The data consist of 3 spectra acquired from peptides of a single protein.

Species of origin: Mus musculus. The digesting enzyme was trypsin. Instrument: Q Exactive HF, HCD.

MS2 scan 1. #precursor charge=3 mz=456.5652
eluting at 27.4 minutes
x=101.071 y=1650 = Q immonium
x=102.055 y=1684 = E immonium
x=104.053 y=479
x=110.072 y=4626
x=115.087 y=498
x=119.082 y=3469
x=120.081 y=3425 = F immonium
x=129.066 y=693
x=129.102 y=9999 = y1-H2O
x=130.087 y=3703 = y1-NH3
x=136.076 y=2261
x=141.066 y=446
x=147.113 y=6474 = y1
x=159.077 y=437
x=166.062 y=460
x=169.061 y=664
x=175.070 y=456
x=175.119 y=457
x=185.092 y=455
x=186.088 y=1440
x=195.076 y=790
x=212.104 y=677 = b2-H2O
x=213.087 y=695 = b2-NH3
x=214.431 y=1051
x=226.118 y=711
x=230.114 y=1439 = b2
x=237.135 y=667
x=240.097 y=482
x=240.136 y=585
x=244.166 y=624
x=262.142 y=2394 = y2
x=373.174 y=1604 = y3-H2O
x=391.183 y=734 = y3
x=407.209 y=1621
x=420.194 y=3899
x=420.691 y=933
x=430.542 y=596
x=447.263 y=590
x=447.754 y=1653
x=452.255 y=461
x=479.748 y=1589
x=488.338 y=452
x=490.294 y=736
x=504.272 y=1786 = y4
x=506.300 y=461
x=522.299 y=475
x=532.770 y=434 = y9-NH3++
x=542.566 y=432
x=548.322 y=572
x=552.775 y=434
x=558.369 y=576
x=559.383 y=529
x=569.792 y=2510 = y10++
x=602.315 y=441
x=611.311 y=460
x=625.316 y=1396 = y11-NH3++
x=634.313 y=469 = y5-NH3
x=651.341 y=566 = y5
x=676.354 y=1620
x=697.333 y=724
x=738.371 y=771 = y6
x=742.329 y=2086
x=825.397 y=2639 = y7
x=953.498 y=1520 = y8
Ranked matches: {"TQGQKSSFLEDK": "99%"}

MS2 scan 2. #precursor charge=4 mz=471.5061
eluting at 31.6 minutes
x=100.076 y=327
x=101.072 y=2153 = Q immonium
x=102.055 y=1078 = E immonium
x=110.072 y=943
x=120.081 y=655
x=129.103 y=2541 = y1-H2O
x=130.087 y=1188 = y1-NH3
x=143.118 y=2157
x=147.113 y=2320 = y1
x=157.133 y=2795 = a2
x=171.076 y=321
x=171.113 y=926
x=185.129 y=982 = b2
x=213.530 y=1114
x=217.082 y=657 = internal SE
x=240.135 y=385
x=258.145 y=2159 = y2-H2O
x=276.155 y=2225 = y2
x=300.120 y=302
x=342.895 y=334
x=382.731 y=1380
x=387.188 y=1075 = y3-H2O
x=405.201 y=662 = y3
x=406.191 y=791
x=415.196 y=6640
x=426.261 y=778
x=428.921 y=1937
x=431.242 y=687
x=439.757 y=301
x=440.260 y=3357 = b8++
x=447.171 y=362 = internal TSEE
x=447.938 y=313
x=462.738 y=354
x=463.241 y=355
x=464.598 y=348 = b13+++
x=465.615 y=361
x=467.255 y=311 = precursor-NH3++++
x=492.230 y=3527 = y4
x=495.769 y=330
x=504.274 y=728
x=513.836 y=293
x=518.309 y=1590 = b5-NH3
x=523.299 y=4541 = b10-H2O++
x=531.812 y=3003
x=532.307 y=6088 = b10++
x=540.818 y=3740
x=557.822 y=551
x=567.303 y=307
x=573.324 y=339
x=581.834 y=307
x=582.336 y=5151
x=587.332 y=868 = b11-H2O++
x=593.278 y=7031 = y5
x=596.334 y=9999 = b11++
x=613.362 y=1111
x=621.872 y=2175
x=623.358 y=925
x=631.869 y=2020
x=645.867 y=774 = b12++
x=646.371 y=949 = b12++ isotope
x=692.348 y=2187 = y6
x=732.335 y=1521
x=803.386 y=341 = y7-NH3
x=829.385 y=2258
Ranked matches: {"ALPRPRSTPSQVTSEEK": "99%"}

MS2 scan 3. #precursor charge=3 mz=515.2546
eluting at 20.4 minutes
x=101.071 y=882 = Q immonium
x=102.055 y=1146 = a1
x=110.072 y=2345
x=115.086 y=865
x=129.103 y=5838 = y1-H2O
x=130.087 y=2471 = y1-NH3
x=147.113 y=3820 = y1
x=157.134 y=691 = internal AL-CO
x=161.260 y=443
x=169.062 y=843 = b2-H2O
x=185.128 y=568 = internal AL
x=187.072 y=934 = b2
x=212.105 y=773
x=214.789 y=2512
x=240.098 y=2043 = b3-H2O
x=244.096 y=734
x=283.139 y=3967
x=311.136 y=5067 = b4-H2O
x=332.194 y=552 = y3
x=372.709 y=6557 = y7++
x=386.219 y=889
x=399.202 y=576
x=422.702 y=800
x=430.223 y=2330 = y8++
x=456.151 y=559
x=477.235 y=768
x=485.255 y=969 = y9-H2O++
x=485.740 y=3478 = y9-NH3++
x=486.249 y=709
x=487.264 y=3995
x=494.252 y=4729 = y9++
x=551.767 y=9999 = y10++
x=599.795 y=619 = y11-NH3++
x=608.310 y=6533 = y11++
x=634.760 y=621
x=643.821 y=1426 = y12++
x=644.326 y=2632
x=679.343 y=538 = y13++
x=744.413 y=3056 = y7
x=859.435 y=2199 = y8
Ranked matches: {"EGAALDQDNRAAGQK": "99%"}

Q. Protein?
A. Microtubule-associated protein 1A (Map1a, Q9QYR6).